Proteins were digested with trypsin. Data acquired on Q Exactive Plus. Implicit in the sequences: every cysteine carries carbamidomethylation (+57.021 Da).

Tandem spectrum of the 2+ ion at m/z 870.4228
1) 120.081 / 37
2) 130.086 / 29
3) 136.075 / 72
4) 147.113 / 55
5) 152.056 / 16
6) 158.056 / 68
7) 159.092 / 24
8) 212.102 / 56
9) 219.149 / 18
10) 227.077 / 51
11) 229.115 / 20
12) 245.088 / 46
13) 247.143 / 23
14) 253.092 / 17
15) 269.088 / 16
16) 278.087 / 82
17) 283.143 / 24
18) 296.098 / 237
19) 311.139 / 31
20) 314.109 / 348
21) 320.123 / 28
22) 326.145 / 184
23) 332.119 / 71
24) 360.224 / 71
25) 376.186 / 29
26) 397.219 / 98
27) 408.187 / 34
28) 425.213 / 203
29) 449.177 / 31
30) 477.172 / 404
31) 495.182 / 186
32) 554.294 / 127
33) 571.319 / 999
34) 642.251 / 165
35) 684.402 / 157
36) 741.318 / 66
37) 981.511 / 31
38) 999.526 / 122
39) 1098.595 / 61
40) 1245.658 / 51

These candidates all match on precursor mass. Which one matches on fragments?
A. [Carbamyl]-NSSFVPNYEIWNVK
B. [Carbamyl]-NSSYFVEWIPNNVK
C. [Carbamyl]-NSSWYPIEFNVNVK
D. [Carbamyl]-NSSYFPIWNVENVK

B. The number of matched b and y ions is 5 for A, 13 for B, 5 for C and 9 for D.

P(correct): 0.90
Fragment ions:
147.113 y1
360.224 y3
571.319 y5
684.402 y6
999.526 y8
1098.595 y9
1245.658 y10
158.056 b1
245.088 b2
332.119 b3
495.182 b4
642.251 b5
741.318 b6
130.086 y1-NH3
554.294 y5-NH3
981.511 y8-H2O
227.077 b2-H2O
314.109 b3-H2O
477.172 b4-H2O
212.102 int PN
219.149 int FV-CO
247.143 int FV
283.143 int YF-CO
311.139 int YF
326.145 int PNN
376.186 int FVE
425.213 int PNNV
120.081 immonium F
136.075 immonium Y
159.092 immonium W